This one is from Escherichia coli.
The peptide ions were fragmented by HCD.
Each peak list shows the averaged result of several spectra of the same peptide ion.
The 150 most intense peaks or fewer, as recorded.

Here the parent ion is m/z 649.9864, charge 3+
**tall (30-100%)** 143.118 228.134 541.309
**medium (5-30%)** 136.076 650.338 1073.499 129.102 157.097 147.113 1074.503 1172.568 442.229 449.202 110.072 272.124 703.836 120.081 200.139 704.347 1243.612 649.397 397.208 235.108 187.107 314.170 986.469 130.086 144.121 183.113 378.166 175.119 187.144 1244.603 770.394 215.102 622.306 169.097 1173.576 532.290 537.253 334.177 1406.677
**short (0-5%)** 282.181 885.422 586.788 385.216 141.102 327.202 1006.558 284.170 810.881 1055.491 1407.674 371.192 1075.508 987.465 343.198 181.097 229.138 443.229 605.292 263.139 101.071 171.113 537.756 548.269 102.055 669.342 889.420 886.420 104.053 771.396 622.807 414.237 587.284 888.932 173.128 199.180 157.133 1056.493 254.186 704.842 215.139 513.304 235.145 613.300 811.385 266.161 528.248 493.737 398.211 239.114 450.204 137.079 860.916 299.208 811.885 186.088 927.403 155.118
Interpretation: [+58.0055]-LGVDVYAVSTDTHFTHK, probability 0.99
Modifications: carboxymethylation on the N-terminus; Elemental formula: C87H130N22O29; Monoisotopic mass: 1946.9374 Da; Species: Escherichia coli; Order taken from the database: G2-V3, D4-V5
Explained peaks:
110.072  Imm-H
120.081  Imm-F
129.102  y1-H2O
130.086  y1-NH3
136.076  Imm-Y
137.079  Imm-Y+i
147.113  y1
266.161  y2-H2O
272.124  int. GVD
284.170  y2
314.170  int. VDV
334.177  int. VYA
371.192  int. GVDV
378.166  int. DVY
385.216  y3
449.202  int. DVYA
450.204  int. DVYA+i
493.737  y8^2
528.248  y9-H2O^2
532.290  y4
537.253  y9^2
537.756  y9^2+i
586.788  y10^2
587.284  y10^2+i
613.300  y11-H2O^2
622.306  y11^2
622.807  y11^2+i
669.342  y5
703.836  y12^2
704.347  y12^2+i
704.842  y12^2+2i
770.394  y6
771.396  y6+i
810.881  y14^2
811.385  y14^2+i
811.885  y14^2+2i
885.422  y7
886.420  y7+i
888.932  y16^2
889.420  y16^2+i
986.469  y8
987.465  y8+i
1055.491  y9-H2O
1056.493  y9-H2O+i
1073.499  y9
1074.503  y9+i
1075.508  y9+2i
1172.568  y10
1173.576  y10+i
1243.612  y11
1244.603  y11+i
1406.677  y12
1407.674  y12+i